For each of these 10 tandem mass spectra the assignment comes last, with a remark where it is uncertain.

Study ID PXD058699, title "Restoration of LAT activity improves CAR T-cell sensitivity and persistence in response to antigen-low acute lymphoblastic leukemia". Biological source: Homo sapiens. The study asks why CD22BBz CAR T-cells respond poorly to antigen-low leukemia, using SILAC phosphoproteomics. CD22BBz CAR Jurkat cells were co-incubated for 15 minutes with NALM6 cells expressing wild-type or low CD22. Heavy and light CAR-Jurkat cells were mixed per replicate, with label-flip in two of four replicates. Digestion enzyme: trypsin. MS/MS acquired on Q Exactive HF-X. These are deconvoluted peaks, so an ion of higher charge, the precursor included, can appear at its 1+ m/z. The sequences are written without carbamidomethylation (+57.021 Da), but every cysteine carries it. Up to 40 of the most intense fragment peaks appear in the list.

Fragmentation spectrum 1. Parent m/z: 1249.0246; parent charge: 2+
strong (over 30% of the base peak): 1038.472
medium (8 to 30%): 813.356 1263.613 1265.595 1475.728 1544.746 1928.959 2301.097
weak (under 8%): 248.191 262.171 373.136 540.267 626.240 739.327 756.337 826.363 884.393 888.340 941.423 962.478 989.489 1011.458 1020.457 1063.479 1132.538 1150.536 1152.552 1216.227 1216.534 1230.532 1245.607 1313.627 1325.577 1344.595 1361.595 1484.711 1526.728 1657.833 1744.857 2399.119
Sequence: SSDT(ph)PSSLS(ph)PLNLPGAGSEMEEK(+4)
Confidence: uncertain, 55%
Lower-ranked matches: SS(ph)DTPSSLS(ph)PLNLPGAGSEMEEK(+4) [outside chance, 25%]; S(ph)SDTPSSLS(ph)PLNLPGAGSEMEEK(+4) [outside chance, 15%]
Species: Homo sapiens
Marked peaks for the first candidate:
* 262.171 = y2-H2O
* 373.136 = b4-H3PO4
* 540.267 = y4
* 756.337 = y6
* 813.356 = y7
* 884.393 = y8
* 941.423 = y9
* 1020.457 = y10-H2O
* 1038.472 = y10
* 1265.595 = y12
* 1361.595 = b13-H3PO4
* 1475.728 = y14
* 1544.746 = y15-H3PO4
* 1657.833 = y16-H3PO4
* 1744.857 = y17-H3PO4
* 1928.959 = y19-H3PO4

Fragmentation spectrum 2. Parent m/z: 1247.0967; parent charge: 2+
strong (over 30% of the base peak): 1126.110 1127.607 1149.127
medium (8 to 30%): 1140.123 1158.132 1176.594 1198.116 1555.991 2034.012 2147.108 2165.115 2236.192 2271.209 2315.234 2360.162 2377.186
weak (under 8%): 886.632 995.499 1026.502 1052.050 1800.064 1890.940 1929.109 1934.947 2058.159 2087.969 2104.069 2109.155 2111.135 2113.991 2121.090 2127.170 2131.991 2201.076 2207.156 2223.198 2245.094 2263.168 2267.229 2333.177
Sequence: T(ph)SS(ph)EEEDSR(+6)R(+6)EEPSLLLVLK(+4)
Confidence: uncertain, 40%
Lower-ranked matches: T(ph)S(ph)SEEEDSR(+6)R(+6)EEPSLLLVLK(+4) [outside chance, 25%]; TS(ph)S(ph)EEEDSR(+6)R(+6)EEPSLLLVLK(+4) [outside chance, 20%]
Species: Homo sapiens
Marked peaks for the first candidate:
* 886.632 = y8
* 1198.116 = precursor-H3PO4^2+
* 1555.991 = y13
* 1800.064 = y15
* 1929.109 = y16
* 2058.159 = y17
* 2127.170 = y18-H3PO4
* 2131.991 = b18-H3PO4
* 2207.156 = y18-H2O
* 2245.094 = b19-H3PO4

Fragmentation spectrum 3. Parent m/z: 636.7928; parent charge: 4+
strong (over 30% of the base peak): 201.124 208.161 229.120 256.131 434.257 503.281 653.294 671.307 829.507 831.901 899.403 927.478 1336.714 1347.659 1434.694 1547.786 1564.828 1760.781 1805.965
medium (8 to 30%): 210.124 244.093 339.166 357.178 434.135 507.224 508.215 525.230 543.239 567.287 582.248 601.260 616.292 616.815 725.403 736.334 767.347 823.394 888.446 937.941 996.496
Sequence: GPTTGEGALDLSDVHS(ph)PPK(+4)S(ph)PEGK(+4)
Confidence: secure, 99%
Calculated monoisotopic mass: 2543.1434 Da; Intensity explained: 76%; Species: Homo sapiens
Marked peaks:
* 201.124 = int LS
* 208.161 = y2
* 229.120 = int LD
* 244.093 = int GEG
* 256.131 = b3
* 339.166 = b4-H2O
* 357.178 = b4
* 434.257 = y4
* 503.281 = y5-H3PO4
* 525.230 = b6-H2O
* 543.239 = b6
* 567.287 = y10-H3PO4^2+
* 582.248 = b7-H2O
* 601.260 = y5
* 616.815 = y11-H3PO4^2+
* 653.294 = b8-H2O
* 671.307 = b8
* 829.507 = y8-H3PO4
* 831.901 = y15-H3PO4^2+
* 888.446 = y16-H3PO4^2+
* 899.403 = b10
* 927.478 = y8
* 996.496 = y9-H3PO4
* 1347.659 = y12-H3PO4
* 1434.694 = y13-H3PO4
* 1547.786 = y14-H3PO4
* 1760.781 = y15

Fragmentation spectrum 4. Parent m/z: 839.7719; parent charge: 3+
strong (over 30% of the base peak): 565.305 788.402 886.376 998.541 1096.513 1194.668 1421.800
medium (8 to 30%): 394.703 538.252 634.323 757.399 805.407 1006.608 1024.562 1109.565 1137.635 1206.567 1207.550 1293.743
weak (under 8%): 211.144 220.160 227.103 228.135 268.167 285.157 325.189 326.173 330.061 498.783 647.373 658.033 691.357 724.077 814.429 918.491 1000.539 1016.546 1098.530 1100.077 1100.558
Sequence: SK(+4)PDPEVGPLLGVQPLPGS(ph)PTADR(+6)
Confidence: secure, 99%
Calculated monoisotopic mass: 2516.2921 Da; Intensity explained: 88%; Species: Homo sapiens
Marked peaks:
* 211.144 = int PL
* 220.160 = b2
* 227.103 = int PE
* 228.135 = int VQ
* 268.167 = int GPL
* 285.157 = int GVQ
* 325.189 = int VQP
* 326.173 = int PEV
* 394.703 = y8-H3PO4^2+
* 538.252 = int PDPEV
* 565.305 = y5
* 634.323 = y6-H3PO4
* 647.373 = b13^2+
* 691.357 = y7-H3PO4
* 757.399 = b7
* 788.402 = y8-H3PO4
* 814.429 = b8
* 886.376 = y8
* 998.541 = y10-H3PO4
* 1024.562 = b10
* 1096.513 = y10
* 1137.635 = b11
* 1194.668 = b12
* 1206.567 = y11-H2O
* 1207.550 = y11-NH3
* 1293.743 = b13
* 1421.800 = b14

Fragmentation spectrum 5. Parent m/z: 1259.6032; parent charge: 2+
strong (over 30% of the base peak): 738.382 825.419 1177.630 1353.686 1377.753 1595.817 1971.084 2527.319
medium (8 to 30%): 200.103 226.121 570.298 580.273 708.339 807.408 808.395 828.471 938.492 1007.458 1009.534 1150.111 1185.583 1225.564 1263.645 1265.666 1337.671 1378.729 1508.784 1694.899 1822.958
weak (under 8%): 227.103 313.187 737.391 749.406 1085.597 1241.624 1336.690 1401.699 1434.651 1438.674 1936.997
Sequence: S(ph)SVDLNQVSMLSPAALSPASSSQR(+6)
Confidence: probable, 85%
Lower-ranked matches: SS(ph)VDLNQVSMLSPAALSPASSSQR(+6) [outside chance, 15%]
Calculated monoisotopic mass: 2517.1878 Da; Intensity explained: 52%; Species: Homo sapiens
Marked peaks for the first candidate:
* 570.298 = y5
* 738.382 = y7
* 807.408 = y8-H2O
* 808.395 = y8-NH3
* 825.419 = y8
* 938.492 = y9
* 1009.534 = y10
* 1177.630 = y12
* 1377.753 = y14
* 1508.784 = y15
* 1595.817 = y16
* 1694.899 = y17
* 1822.958 = y18
* 1936.997 = y19

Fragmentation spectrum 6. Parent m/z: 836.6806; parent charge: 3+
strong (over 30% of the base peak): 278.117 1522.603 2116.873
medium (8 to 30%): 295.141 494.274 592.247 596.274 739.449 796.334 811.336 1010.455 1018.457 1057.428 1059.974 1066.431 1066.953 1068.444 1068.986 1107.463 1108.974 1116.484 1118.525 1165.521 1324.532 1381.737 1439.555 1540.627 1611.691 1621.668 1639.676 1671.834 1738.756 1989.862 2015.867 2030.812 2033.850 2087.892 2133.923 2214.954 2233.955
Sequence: AKS(ph)PQPPVEEEDEHFDDTVVC
Confidence: uncertain, 60%
Lower-ranked matches: something else [uncertain, 40%]
Marked peaks:
* 278.117 = y2
* 494.274 = b5-H3PO4
* 592.247 = b5
* 1057.428 = b18-H2O^2+
* 1066.431 = b18^2+
* 1066.953 = b19-H3PO4^2+
* 1107.463 = b19-NH3^2+
* 2030.812 = b17
* 2033.850 = b18-H3PO4

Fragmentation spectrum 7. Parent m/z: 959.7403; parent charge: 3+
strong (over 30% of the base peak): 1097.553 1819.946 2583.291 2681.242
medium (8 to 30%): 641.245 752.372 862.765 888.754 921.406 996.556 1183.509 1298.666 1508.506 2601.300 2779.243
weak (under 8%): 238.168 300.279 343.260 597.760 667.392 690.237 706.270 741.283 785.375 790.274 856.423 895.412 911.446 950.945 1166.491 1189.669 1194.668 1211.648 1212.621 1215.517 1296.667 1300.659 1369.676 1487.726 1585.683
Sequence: GLR(+6)DS(ph)HS(ph)SEEDEASSQTDLSQTISK(+4)
Confidence: outside chance, 30%
Lower-ranked matches: GLR(+6)DS(ph)HSS(ph)EEDEASSQTDLSQTISK(+4) [outside chance, 30%]; GLR(+6)DSHS(ph)S(ph)EEDEASSQTDLSQTISK(+4) [outside chance, 30%]
Species: Homo sapiens
Marked peaks for the first candidate:
* 238.168 = y2
* 641.245 = b11-H3PO4^2+
* 667.392 = y6
* 690.237 = b11^2+
* 741.283 = b13-H3PO4^2+
* 790.274 = b13^2+
* 996.556 = y9
* 1166.491 = y21-H3PO4^2+
* 1211.648 = y11
* 1298.666 = y12
* 1508.506 = b12

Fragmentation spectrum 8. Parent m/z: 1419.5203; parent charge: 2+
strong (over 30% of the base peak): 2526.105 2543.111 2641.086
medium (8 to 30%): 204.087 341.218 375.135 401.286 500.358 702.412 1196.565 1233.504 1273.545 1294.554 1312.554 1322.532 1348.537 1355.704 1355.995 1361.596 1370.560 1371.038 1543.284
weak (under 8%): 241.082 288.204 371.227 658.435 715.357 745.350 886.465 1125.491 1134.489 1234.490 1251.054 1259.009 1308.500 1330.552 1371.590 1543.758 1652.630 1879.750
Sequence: MENLKEEEDDDS(ph)S(ph)TAS(ph)DSDVLIR
Confidence: uncertain, 50%
Lower-ranked matches: MENLKEEEDDDS(ph)ST(ph)AS(ph)DSDVLIR [outside chance, 15%]; MENLKEEEDDDSS(ph)T(ph)AS(ph)DSDVLIR [outside chance, 15%]; MENLKEEEDDDS(ph)S(ph)T(ph)ASDSDVLIR [outside chance, 5%]; something else [outside chance, 15%]
Species: Homo sapiens
Marked peaks for the first candidate:
* 288.204 = y2
* 375.135 = b3
* 401.286 = y3
* 500.358 = y4
* 702.412 = y6
* 745.350 = b6
* 886.465 = y8-H3PO4
* 1233.504 = b10
* 1348.537 = b11
* 1370.560 = precursor-H3PO4^2+

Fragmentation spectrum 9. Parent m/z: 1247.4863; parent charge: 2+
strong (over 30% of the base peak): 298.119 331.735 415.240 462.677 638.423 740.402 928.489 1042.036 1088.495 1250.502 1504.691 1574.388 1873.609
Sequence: NNS(ph)YT(ph)SYTMAICGMPLDSFR(+6)
Confidence: outside chance, 15%
Lower-ranked matches: NNSY(ph)TSY(ph)TMAICGMPLDSFR(+6) [outside chance, 15%]; NNS(ph)YTS(ph)YTMAICGMPLDSFR(+6) [outside chance, 10%]; NNS(ph)Y(ph)TSYTMAICGMPLDSFR(+6) [outside chance, 10%]; something else [uncertain, 50%]
Marked peaks for the first candidate:
* 298.119 = b3-H3PO4
* 415.240 = y3
* 740.402 = y6
* 1088.495 = y9
* 1504.691 = y13

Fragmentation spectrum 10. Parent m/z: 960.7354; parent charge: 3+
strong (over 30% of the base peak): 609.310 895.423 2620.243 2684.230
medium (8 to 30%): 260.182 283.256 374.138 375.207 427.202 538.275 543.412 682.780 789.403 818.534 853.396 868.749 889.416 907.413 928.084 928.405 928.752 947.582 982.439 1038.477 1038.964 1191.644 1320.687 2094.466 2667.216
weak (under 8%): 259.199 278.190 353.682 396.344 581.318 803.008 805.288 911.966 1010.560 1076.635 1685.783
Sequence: R(+6)PDYAPM(ox)ES(ph)S(ph)DEEDEEFQFIK(+4)K(+4)
Confidence: secure, 99%
Calculated monoisotopic mass: 2879.1833 Da; Intensity explained: 48%; Species: Homo sapiens
Marked peaks:
* 260.182 = b2
* 283.256 = y2
* 353.682 = b6^2+
* 374.138 = int PM(ox)E
* 375.207 = b3
* 396.344 = y3
* 427.202 = b7^2+
* 538.275 = b4
* 543.412 = y4
* 609.310 = b5
* 789.403 = b7-CH4SO
* 818.534 = y6
* 853.396 = b7
* 928.084 = precursor-H3PO4^3+
* 947.582 = y7
* 982.439 = b8
* 1076.635 = y8
* 1191.644 = y9
* 1320.687 = y10